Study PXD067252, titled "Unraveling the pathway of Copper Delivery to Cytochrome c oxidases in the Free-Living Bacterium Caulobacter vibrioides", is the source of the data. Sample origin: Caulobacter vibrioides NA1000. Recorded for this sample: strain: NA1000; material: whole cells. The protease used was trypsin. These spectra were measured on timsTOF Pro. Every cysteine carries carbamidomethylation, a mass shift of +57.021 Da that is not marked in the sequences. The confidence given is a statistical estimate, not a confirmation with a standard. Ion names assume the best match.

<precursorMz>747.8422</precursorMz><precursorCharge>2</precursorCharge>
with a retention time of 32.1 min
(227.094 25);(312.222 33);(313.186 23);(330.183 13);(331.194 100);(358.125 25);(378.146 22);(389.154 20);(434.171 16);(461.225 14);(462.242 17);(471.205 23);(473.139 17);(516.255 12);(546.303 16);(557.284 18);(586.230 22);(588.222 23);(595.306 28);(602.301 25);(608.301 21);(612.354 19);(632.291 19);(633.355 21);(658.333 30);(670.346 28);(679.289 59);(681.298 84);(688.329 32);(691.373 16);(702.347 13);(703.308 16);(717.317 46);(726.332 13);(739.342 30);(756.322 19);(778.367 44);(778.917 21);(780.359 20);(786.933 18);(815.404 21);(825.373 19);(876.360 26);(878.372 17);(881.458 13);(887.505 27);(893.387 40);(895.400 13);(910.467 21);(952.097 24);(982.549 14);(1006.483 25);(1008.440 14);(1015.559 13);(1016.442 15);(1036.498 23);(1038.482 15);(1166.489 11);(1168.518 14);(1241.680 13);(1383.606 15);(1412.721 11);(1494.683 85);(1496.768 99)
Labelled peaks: 331.194 is y3; 462.242 is y4; 679.289 is y6; 778.367 is y7; 893.387 is y8; 1006.483 is y9; 1166.489 is y10; 602.301 is b6; 717.317 is b7; 313.186 is y3-H2O; 876.360 is y8-NH3; 471.205 is b5-H2O; 739.342 is parent-NH3^2+; 1494.683 is parent
Likeliest peptide: LGGTCLN[Deamidated]VGCMPSK
Reliability: confident, 99%
Chemical formula: C60H103N17O21S3; Error: +1.5 ppm; Matched intensity: 34%; Bonds covered: 7 of 13; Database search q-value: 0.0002; Source protein: Dihydrolipoyl dehydrogenase (CCNA_00346, A0A0H3C3C8); Location: 38-51; Observed mass: 1493.670 Da; Residues the ladder does not order: L1-T4, G9-C10, P12-K14